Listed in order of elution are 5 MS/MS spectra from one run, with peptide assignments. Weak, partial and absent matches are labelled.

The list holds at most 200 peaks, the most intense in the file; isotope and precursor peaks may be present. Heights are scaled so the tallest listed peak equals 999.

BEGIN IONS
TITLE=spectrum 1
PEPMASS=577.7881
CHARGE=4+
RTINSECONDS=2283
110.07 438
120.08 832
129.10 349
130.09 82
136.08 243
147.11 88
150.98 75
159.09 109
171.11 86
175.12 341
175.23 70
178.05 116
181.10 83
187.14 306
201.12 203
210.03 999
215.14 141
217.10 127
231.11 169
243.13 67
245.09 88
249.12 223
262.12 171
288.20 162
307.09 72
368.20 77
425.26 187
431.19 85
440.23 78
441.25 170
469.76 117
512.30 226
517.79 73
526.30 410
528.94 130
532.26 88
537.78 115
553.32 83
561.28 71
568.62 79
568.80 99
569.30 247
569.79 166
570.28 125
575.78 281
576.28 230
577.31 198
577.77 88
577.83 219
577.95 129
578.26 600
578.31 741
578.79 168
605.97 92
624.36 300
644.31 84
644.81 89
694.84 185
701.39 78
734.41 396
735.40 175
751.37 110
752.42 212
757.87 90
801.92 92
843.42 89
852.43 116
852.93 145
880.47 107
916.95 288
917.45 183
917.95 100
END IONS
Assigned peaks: {"175.12": "y(1) +R", "735.40": "y(6)", "368.20": "y(6)^2+", "532.26": "y(10)^2+", "575.78": "y(11)^2+ +S", "644.31": "y(12)^2+ +H", "694.84": "y(13)^2+ +T", "751.37": "y(14)^2+ +L", "801.92": "y(15)^2+ +T", "852.43": "y(16)^2+ +T", "568.62": "y(16)^3+", "916.95": "y(17)^2+ +E", "262.12": "b(2) +FN", "843.42": "y(16)-H2O^2+", "245.09": "b(2)-NH3", "110.07": "Imm-H", "120.08": "Imm-F", "136.08": "Imm-Y", "576.28": "y(11)^2+ 13C", "644.81": "y(12)^2+ 13C", "852.93": "y(16)^2+ 13C", "917.45": "y(17)^2+ 13C", "917.95": "y(17)^2+ 13C2"}
Sequences that fit: {"FNTIETTLTHSSGP[+15.9949]ASYGRPR": "fair, 65%", "something unlisted": "speculative, 35%"}

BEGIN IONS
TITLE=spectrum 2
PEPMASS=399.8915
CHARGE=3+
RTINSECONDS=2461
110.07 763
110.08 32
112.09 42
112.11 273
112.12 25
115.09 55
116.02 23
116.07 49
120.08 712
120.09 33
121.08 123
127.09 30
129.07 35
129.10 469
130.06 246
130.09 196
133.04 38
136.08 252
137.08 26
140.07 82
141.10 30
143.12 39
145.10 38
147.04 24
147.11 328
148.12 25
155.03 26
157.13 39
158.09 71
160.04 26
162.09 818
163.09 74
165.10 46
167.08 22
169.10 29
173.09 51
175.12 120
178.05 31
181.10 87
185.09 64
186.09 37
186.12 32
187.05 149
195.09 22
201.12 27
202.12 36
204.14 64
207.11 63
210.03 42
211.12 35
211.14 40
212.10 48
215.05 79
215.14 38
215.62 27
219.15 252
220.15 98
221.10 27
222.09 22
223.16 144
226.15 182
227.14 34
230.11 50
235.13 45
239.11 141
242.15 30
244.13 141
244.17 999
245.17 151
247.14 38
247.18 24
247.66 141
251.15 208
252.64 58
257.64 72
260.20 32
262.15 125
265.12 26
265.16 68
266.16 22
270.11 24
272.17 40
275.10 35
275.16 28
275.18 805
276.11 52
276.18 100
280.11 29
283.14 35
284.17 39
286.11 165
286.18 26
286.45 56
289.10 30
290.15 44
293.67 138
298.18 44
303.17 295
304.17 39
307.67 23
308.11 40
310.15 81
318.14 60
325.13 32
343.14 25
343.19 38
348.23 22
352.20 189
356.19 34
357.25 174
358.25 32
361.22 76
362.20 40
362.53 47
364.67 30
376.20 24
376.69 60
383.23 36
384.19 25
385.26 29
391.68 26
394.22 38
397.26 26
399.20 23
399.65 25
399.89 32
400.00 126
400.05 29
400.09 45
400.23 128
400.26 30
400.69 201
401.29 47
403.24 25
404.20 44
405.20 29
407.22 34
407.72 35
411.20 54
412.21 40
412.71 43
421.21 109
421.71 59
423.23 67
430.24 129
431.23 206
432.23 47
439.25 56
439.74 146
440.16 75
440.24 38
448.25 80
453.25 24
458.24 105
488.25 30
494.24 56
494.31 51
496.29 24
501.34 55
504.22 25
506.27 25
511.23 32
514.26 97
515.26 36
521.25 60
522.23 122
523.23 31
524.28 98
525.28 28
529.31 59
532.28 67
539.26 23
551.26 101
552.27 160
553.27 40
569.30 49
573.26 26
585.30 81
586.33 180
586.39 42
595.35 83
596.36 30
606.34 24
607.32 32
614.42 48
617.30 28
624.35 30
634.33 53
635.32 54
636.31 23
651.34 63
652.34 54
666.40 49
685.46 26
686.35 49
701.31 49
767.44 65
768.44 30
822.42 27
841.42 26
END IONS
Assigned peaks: {"147.11": "y(1) +K", "244.17": "y(2) +P", "357.25": "y(3) +L", "494.31": "y(4) +H", "247.66": "y(4)^2+", "595.35": "y(5) +T", "298.18": "y(5)^2+", "666.40": "y(6) +A", "767.44": "y(7) +T", "448.25": "y(8)^2+ +Q", "303.17": "b(2) +[+26.0157]-IY", "431.23": "b(3) +Q", "532.28": "b(4) +T", "841.42": "b(7) +ATH", "421.21": "b(7)^2+", "129.10": "y(1)-H2O", "130.09": "y(1)-NH3", "226.15": "y(2)-H2O", "227.14": "y(2)-NH3", "439.25": "y(8)-H2O^2+", "439.74": "y(8)-NH3^2+", "514.26": "b(4)-H2O", "585.30": "b(5)-H2O", "686.35": "b(6)-H2O", "112.11": "a(1)", "275.18": "a(2)", "403.24": "a(3)", "394.22": "p-NH3^3+", "399.89": "p^3+", "145.10": "int TA-CO", "173.09": "int TA", "202.12": "int QT-CO", "211.12": "int TH-CO", "211.14": "int LP", "212.10": "int QT-H2O", "221.10": "int TH-H2O", "223.16": "int HL-CO", "230.11": "int QT", "239.11": "int TH", "251.15": "int HL", "310.15": "int ATH", "352.20": "int THL", "411.20": "int TATH", "423.23": "int ATHL", "110.07": "Imm-H", "136.08": "Imm-Y", "137.08": "Imm-Y 13C", "148.12": "y(1) 13C", "245.17": "y(2) 13C", "276.18": "a(2) 13C", "304.17": "b(2) 13C", "358.25": "y(3) 13C", "421.71": "b(7)^2+ 13C", "432.23": "b(3) 13C", "440.24": "y(8)-NH3^2+ 13C", "596.36": "y(5) 13C", "768.44": "y(7) 13C"}
Sequences that fit: {"[+26.0157]-IYQTATHLPK": "good, 90%"}
Theoretical neutral mass: 1196.6554 Da
Share of listed intensity explained: 47%
Order not fixed by the main ion series: I1-Y2

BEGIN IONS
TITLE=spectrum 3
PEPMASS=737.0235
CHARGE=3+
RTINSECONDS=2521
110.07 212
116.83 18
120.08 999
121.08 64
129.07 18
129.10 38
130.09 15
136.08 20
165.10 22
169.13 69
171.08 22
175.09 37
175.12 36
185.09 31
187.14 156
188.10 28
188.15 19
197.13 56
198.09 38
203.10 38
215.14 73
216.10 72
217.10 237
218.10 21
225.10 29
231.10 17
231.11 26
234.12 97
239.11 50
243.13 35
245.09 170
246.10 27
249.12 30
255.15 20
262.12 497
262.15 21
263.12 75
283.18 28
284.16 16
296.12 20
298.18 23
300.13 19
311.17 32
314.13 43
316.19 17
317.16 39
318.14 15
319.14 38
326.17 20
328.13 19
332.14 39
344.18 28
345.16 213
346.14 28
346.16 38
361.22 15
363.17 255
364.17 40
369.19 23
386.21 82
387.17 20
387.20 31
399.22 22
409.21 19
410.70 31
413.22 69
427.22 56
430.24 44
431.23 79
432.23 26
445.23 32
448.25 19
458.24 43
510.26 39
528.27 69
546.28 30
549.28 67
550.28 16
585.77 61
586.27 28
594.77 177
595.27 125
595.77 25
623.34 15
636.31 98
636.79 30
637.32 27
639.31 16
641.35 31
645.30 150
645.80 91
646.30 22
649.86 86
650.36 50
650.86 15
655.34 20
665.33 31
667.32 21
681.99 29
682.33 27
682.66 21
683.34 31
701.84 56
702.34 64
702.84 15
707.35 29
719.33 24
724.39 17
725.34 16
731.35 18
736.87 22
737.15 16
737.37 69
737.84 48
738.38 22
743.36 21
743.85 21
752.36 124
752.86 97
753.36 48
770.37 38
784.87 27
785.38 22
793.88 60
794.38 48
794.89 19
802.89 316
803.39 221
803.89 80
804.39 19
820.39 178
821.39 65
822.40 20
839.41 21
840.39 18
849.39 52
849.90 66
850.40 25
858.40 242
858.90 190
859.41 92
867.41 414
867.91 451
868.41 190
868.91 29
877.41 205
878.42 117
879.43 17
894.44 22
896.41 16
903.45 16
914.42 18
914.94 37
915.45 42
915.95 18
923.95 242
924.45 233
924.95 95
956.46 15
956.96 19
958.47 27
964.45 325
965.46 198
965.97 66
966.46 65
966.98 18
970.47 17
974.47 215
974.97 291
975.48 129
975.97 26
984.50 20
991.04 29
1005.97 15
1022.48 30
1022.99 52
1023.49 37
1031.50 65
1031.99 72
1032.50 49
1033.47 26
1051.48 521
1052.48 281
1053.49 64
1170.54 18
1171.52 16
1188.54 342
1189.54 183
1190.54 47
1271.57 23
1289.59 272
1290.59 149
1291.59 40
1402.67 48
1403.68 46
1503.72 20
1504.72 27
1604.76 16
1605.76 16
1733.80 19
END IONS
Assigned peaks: {"175.12": "y(1) +R", "165.10": "y(3)^2+ +GP", "386.21": "y(4) +G", "549.28": "y(5) +Y", "636.31": "y(6) +S", "707.35": "y(7) +A", "820.39": "y(8) +P[+15.9949]", "410.70": "y(8)^2+", "877.41": "y(9) +G", "964.45": "y(10) +S", "1051.48": "y(11) +S", "1188.54": "y(12) +H", "594.77": "y(12)^2+", "1289.59": "y(13) +T", "645.30": "y(13)^2+", "1402.67": "y(14) +L", "701.84": "y(14)^2+", "1503.72": "y(15) +T", "752.36": "y(15)^2+", "1604.76": "y(16) +T", "802.89": "y(16)^2+", "1733.80": "y(17) +E", "867.41": "y(17)^2+", "923.95": "y(18)^2+ +I", "974.47": "y(19)^2+ +T", "1031.50": "y(20)^2+ +N", "262.12": "b(2) +FN", "363.17": "b(3) +T", "255.15": "y(2)-NH3", "369.19": "y(4)-NH3", "1033.47": "y(11)-H2O", "1171.52": "y(12)-NH3", "585.77": "y(12)-H2O^2+", "1271.57": "y(13)-H2O", "743.36": "y(15)-H2O^2+", "793.88": "y(16)-H2O^2+", "858.40": "y(17)-H2O^2+", "914.94": "y(18)-H2O^2+", "1022.48": "y(20)-H2O^2+", "1022.99": "y(20)-NH3^2+", "245.09": "b(2)-NH3", "345.16": "b(3)-H2O", "346.14": "b(3)-NH3", "458.24": "b(4)-H2O", "903.45": "b(8)-NH3", "234.12": "a(2)", "731.35": "p-NH3^3+", "171.08": "int GP[+15.9949]", "185.09": "int P[+15.9949]A", "187.14": "int TI-CO", "188.10": "int NT-CO", "197.13": "int TI-H2O", "198.09": "int NT-H2O", "203.10": "int TT", "215.14": "int TI", "216.10": "int NT", "225.10": "int HS", "231.10": "int ET", "239.11": "int TH", "243.13": "int IE", "298.18": "int TTL-H2O", "314.13": "int ETT-H2O", "316.19": "int TTL", "326.17": "int TIE-H2O", "332.14": "int ETT", "344.18": "int TIE", "445.23": "int TIET", "110.07": "Imm-H", "120.08": "Imm-F", "136.08": "Imm-Y", "121.08": "Imm-F 13C", "188.15": "int TI-CO 13C", "246.10": "b(2)-NH3 13C", "263.12": "b(2) 13C", "346.16": "b(3)-H2O 13C", "364.17": "b(3) 13C", "550.28": "y(5) 13C", "586.27": "y(12)-H2O^2+ 13C", "595.27": "y(12)^2+ 13C", "595.77": "y(12)^2+ 13C2", "645.80": "y(13)^2+ 13C", "646.30": "y(13)^2+ 13C2", "702.34": "y(14)^2+ 13C", "702.84": "y(14)^2+ 13C2", "752.86": "y(15)^2+ 13C", "753.36": "y(15)^2+ 13C2", "794.38": "y(16)-H2O^2+ 13C", "794.89": "y(16)-H2O^2+ 13C2", "803.39": "y(16)^2+ 13C", "803.89": "y(16)^2+ 13C2", "804.39": "y(16)^2+ 13C3", "821.39": "y(8) 13C", "822.40": "y(8) 13C2", "858.90": "y(17)-H2O^2+ 13C", "859.41": "y(17)-H2O^2+ 13C2", "867.91": "y(17)^2+ 13C", "868.41": "y(17)^2+ 13C2", "868.91": "y(17)^2+ 13C3", "878.42": "y(9) 13C", "915.45": "y(18)-H2O^2+ 13C", "915.95": "y(18)-H2O^2+ 13C2", "924.45": "y(18)^2+ 13C", "924.95": "y(18)^2+ 13C2", "965.46": "y(10) 13C", "966.46": "y(10) 13C2", "974.97": "y(19)^2+ 13C", "975.48": "y(19)^2+ 13C2", "975.97": "y(19)^2+ 13C3", "1023.49": "y(20)-NH3^2+ 13C", "1031.99": "y(20)^2+ 13C", "1032.50": "y(20)^2+ 13C2", "1052.48": "y(11) 13C", "1053.49": "y(11) 13C2", "1189.54": "y(12) 13C", "1190.54": "y(12) 13C2", "1290.59": "y(13) 13C", "1291.59": "y(13) 13C2", "1403.68": "y(14) 13C", "1504.72": "y(15) 13C", "1605.76": "y(16) 13C"}
Sequences that fit: {"FNTIETTLTHSSGP[+15.9949]ASYGGPR": "good, 90%"}
Elemental formula: C95H145N27O34
Theoretical neutral mass: 2208.0447 Da
Share of listed intensity explained: 83%
Order not fixed by the main ion series: G19-P20

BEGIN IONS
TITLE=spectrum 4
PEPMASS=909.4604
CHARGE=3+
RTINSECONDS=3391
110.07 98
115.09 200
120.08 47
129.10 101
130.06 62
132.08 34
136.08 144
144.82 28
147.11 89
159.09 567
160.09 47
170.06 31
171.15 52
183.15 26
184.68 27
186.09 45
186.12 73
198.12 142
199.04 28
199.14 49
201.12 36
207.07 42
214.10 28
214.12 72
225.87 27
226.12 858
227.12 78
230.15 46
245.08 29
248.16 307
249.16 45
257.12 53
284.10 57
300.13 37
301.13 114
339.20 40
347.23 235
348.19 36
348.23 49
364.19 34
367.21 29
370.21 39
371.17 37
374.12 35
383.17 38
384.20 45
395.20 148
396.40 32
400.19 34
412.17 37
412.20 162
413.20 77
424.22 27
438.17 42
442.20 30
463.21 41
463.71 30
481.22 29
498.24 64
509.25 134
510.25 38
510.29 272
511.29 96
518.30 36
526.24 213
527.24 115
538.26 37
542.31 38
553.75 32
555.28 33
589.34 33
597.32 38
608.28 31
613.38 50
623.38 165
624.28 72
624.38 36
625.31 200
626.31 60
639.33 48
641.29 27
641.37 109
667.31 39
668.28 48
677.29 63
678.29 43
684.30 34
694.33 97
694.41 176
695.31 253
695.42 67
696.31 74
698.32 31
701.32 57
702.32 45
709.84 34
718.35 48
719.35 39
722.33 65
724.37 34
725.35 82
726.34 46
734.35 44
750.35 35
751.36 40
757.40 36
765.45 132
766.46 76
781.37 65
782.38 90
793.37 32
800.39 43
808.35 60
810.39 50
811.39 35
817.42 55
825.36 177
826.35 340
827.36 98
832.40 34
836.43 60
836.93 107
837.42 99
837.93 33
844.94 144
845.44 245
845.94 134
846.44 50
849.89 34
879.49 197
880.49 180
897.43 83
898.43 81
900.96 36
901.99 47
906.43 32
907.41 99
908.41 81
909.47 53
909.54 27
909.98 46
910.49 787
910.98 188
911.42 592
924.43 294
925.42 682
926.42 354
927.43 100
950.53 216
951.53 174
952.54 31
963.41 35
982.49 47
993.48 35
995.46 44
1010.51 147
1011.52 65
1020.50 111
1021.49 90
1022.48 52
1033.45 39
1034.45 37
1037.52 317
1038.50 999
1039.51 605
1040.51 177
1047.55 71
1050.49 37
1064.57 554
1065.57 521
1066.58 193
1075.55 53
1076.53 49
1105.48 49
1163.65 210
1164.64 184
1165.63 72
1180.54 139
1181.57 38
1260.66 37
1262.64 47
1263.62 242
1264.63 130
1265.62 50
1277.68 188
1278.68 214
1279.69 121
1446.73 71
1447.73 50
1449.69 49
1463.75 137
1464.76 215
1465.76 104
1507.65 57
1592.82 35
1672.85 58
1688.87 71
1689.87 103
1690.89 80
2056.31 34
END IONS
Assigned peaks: {"147.11": "y(1) +K", "248.16": "y(2) +T", "347.23": "y(3) +V", "510.29": "y(4) +Y", "623.38": "y(5) +L", "694.41": "y(6) +A", "765.45": "y(7) +A", "879.49": "y(8) +N", "950.53": "y(9) +A", "1064.57": "y(10) +N", "1163.65": "y(11) +V", "1277.68": "y(12) +N", "1463.75": "y(13) +W", "1688.87": "y(15) +PQ", "844.94": "y(15)^2+", "395.20": "b(4)", "509.25": "b(5) +N", "624.28": "b(6) +N[+0.9840]", "695.31": "b(7) +A", "826.35": "b(8) +M", "925.42": "b(9) +V", "463.21": "b(9)^2+", "1038.50": "b(10) +L", "1263.62": "b(12) +PQ", "1449.69": "b(13) +W", "725.35": "b(13)^2+", "782.38": "b(14)^2+ +N", "924.43": "b(17)^2+ +VNA", "129.10": "y(1)-H2O", "339.20": "y(6)-NH3^2+", "1047.55": "y(10)-NH3", "1260.66": "y(12)-NH3", "1446.73": "y(13)-NH3", "836.43": "y(15)-NH3^2+", "677.29": "b(7)-H2O", "678.29": "b(7)-NH3", "808.35": "b(8)-H2O", "907.41": "b(9)-H2O", "1020.50": "b(10)-H2O", "1181.57": "b(22)-H2O^2+", "230.15": "a(3)", "367.21": "a(4)", "667.31": "a(7)", "897.43": "a(9)", "1010.51": "a(10)", "909.47": "p^3+", "186.09": "int NA", "186.12": "int NV-CO", "198.12": "int PQ-CO", "201.12": "int SI", "214.12": "int NV", "226.12": "int PQ", "257.12": "int ANA", "300.13": "int NAN", "301.13": "int WN", "348.19": "int ALY", "364.19": "int YVT", "370.21": "int NAAL", "371.17": "int NANA", "412.20": "int PQW", "526.24": "int PQWN", "625.31": "int PQWNV", "110.07": "Imm-H", "136.08": "Imm-Y", "159.09": "Imm-W", "160.09": "Imm-W 13C", "227.12": "int PQ 13C", "249.16": "y(2) 13C", "348.23": "y(3) 13C", "413.20": "int PQW 13C", "463.71": "b(9)^2+ 13C", "510.25": "b(5) 13C", "511.29": "y(4) 13C", "624.38": "y(5) 13C", "626.31": "int PQWNV 13C", "695.42": "y(6) 13C", "696.31": "b(7) 13C", "766.46": "y(7) 13C", "827.36": "b(8) 13C", "836.93": "y(15)-NH3^2+ 13C", "845.44": "y(15)^2+ 13C", "845.94": "y(15)^2+ 13C2", "846.44": "y(15)^2+ 13C3", "880.49": "y(8) 13C", "898.43": "a(9) 13C", "908.41": "b(9)-H2O 13C", "926.42": "b(9) 13C", "927.43": "b(9) 13C2", "951.53": "y(9) 13C", "952.54": "y(9) 13C2", "1011.52": "a(10) 13C", "1021.49": "b(10)-H2O 13C", "1039.51": "b(10) 13C", "1040.51": "b(10) 13C2", "1065.57": "y(10) 13C", "1066.58": "y(10) 13C2", "1264.63": "b(12) 13C", "1265.62": "b(12) 13C2", "1278.68": "y(12) 13C", "1279.69": "y(12) 13C2", "1447.73": "y(13)-NH3 13C", "1464.76": "y(13) 13C", "1465.76": "y(13) 13C2", "1689.87": "y(15) 13C", "1690.89": "y(15) 13C2"}
Sequences that fit: {"GSIHNN[+0.9840]AMVLPQWNVNANAALYVTK": "good, 90%", "GSIHN[+0.9840]NAMVLPQWNVNANAALYVTK": "speculative, 10%"}
Elemental formula: C121H188N34O36S
Theoretical neutral mass: 2725.3646 Da
Share of listed intensity explained: 71%
Order not fixed by the main ion series: G1-H4, P11-Q12

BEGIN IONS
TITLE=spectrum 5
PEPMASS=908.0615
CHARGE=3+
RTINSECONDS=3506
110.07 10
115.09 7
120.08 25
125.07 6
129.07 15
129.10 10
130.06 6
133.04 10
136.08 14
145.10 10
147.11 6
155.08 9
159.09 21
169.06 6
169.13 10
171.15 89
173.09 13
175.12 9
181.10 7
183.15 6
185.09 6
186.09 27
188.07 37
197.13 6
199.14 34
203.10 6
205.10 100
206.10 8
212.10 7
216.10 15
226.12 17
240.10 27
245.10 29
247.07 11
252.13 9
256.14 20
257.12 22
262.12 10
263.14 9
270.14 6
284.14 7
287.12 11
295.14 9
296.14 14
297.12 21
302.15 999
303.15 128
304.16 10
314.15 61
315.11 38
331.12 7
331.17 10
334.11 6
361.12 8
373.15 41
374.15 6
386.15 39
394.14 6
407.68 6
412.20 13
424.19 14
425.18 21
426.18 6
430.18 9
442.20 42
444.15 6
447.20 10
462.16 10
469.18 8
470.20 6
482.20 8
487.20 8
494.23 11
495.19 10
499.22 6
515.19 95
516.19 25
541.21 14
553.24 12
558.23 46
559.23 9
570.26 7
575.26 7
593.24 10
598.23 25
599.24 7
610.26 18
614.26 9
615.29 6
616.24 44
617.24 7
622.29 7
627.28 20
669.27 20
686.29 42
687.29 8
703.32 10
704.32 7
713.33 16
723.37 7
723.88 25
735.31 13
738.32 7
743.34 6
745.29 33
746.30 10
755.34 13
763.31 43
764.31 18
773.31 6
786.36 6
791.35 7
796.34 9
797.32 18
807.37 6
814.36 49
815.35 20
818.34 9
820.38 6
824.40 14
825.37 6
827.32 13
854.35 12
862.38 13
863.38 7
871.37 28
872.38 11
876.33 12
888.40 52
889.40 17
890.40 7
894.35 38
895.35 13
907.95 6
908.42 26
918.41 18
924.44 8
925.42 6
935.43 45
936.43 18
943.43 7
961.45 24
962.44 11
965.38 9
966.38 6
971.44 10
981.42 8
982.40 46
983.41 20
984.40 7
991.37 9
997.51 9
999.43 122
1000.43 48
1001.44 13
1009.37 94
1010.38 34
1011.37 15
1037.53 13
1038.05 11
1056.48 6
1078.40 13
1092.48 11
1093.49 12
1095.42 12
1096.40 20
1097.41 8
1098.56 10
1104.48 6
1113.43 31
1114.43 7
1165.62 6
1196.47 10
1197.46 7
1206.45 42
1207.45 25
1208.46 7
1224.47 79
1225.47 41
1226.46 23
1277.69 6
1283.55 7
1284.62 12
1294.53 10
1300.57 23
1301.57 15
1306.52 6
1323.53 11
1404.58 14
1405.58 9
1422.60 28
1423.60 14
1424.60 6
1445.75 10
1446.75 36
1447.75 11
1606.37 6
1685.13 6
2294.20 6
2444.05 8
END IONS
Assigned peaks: {"205.10": "y(1) +W", "302.15": "y(2) +P", "615.29": "y(5) +QGQ", "743.34": "y(6) +Q", "1056.48": "y(9) +QGQ", "1300.57": "y(11) +PM[+15.9949]", "199.14": "b(2) +VV", "713.33": "b(7)", "961.45": "b(9) +TF", "1092.48": "b(10) +M", "1294.53": "b(12) +DS", "1422.60": "b(13) +Q", "284.14": "y(2)-H2O", "412.20": "y(3)-H2O", "470.20": "y(4)-NH3", "1283.55": "y(11)-NH3", "943.43": "b(9)-H2O", "1404.58": "b(13)-H2O", "171.15": "a(2)", "155.08": "int PG", "169.13": "int VP-CO", "186.09": "int QG", "197.13": "int VP", "216.10": "int SQ", "226.12": "int QP", "245.10": "int PM[+15.9949]", "247.07": "int MD", "257.12": "int QQ", "314.15": "int QGQ", "315.11": "int PGC[+57.0215]", "331.12": "int DSQ", "334.11": "int MDS", "361.12": "int C[+57.0215]AE", "373.15": "int QPM[+15.9949]", "386.15": "int PGC[+57.0215]A", "394.14": "int FMD", "430.18": "int PM[+15.9949]QG", "442.20": "int QGQQ", "462.16": "int C[+57.0215]AET", "495.19": "int TFMD", "515.19": "int PGC[+57.0215]AE", "558.23": "int PM[+15.9949]QGQ", "616.24": "int PGC[+57.0215]AET", "686.29": "int PM[+15.9949]QGQQ", "120.08": "Imm-F", "133.04": "Imm-C(cam)", "159.09": "Imm-W", "206.10": "y(1) 13C", "303.15": "y(2) 13C", "304.16": "y(2) 13C2", "374.15": "int QPM[+15.9949] 13C", "516.19": "int PGC[+57.0215]AE 13C", "559.23": "int PM[+15.9949]QGQ 13C", "617.24": "int PGC[+57.0215]AET 13C", "687.29": "int PM[+15.9949]QGQQ 13C", "962.44": "b(9) 13C", "1093.49": "b(10) 13C", "1301.57": "y(11) 13C", "1405.58": "b(13)-H2O 13C", "1423.60": "b(13) 13C", "1424.60": "b(13) 13C2"}
Sequences that fit: {"VVPGC[+57.0215]AETFMDSQPM[+15.9949]QGQQQGQPW": "good, 85%", "something unlisted": "speculative, 15%"}
Elemental formula: C115H172N32O39S3
Theoretical neutral mass: 2721.1622 Da
Share of listed intensity explained: 52%
Order not fixed by the main ion series: P3-E7, T8-F9, D11-S12, P14-M15, Q16-Q18, Q20-Q22

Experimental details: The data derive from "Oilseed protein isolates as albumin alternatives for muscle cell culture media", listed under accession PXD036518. Sample conditions: organism: Brassica napus; material: rapeseed protein isolate; extract: alkaline extraction, acid precipitation, soluble at pH 7.2, ultrafiltration 3 kDa. Protein cleavage by trypsin. Which instrument and fragmentation? Orbitrap Exploris 480 and HCD.